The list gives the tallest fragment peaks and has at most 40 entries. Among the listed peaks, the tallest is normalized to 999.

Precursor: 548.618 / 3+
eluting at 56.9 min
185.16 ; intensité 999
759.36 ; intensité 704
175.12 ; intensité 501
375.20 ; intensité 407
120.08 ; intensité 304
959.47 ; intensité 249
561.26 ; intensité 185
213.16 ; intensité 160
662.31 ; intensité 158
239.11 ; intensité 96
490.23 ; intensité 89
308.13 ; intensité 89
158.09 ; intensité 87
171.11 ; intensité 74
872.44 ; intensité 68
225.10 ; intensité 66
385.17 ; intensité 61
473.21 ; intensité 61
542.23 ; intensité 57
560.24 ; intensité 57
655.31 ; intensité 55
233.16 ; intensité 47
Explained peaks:
y1: 175.12
y3: 375.20
y4: 490.23
y5: 561.26
y6: 662.31
y7: 759.36
y8: 872.44
y9: 959.47
b2: 213.16
y1-NH3: 158.09
a2: 185.16
int(HS): 225.10
int(TH): 239.11
int(PTAD): 385.17
int(FSTH): 473.21
F immonium: 120.08
First choice: VLFSTHSIPTADAER - very strong
Modifications: none; Chemical formula: C72H114N20O24; Matched intensity: 92%; From protein: Coproporphyrin III ferrochelatase (cpfC, A0A2T7WN91); Neutral mass: 1642.832 Da; Order not fixed by the main ion series: V1-L2, F3-H6, A13-E14

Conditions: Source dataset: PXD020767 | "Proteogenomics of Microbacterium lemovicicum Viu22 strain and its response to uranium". Species: Microbacterium sp. LEw-1055. Sample details: strain: Viu22. Digestion of the proteins employed trypsin. What were the spectra measured on? Q Exactive HF.